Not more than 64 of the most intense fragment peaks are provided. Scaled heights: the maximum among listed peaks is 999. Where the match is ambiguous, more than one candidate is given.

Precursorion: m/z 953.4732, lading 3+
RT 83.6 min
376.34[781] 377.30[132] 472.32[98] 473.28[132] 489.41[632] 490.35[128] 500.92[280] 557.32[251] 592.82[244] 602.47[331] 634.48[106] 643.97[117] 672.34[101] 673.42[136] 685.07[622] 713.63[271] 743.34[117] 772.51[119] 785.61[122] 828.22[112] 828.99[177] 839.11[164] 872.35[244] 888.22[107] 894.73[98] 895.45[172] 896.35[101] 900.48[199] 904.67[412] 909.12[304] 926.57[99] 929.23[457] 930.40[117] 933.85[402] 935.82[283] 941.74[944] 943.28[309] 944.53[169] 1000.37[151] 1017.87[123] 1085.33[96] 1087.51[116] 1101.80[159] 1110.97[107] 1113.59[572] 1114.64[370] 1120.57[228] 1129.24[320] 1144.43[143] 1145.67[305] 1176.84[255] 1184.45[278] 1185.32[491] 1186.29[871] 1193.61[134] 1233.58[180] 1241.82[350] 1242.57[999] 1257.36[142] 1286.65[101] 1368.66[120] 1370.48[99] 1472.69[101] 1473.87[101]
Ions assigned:
y1 +K[TMT6plex]	376.34
y2 +L	489.41
y3 +L	602.47
y4 +A	673.42
b6	672.34
b7 +A	743.34
b8 +E	872.35
b9 +A	943.28
b10 +G	1000.37
b11 +I	1113.59
b12(2+) +A	592.82
b22(2+)	1129.24
b23(2+) +L	1185.32
b24(2+) +L	1242.57
y8-H2O	1087.51
b13-H3PO4(2+)	634.48
b14-H3PO4	1368.66
b14-H3PO4(2+)	685.07
b15-H3PO4(2+)	713.63
y2-NH3 or b9(2+)	472.32
y1 iso1	377.30
y2 iso1	490.35
b11 iso1	1114.64
Suggested sequence: [TMT6plex]-AAAASAAEAGIAT[Phospho]TGTEDSDDALLK[TMT6plex]
Assignment confidence: doubtful, 30%
Other contenders: [TMT6plex]-AAAASAAEAGIATTGT[Phospho]EDSDDALLK[TMT6plex] - doubtful, 25%; [TMT6plex]-AAAASAAEAGIATT[Phospho]GTEDSDDALLK[TMT6plex] - doubtful, 20%; [TMT6plex]-AAAASAAEAGIATTGTEDS[Phospho]DDALLK[TMT6plex] - doubtful, 20%
Observed mass: 2857.398 Da

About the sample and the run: Sample: Homo sapiens. Experimental condition: strain: HEK293T; material: cells; extract: phosphopeptide enrichment (Fe-NTA); fraction: 4. The protein sample was treated with trypsin for digestion. Instrument: Orbitrap Fusion Lumos (fragmentation by CID). The fragment scans are low resolution (about ±0.5 m/z).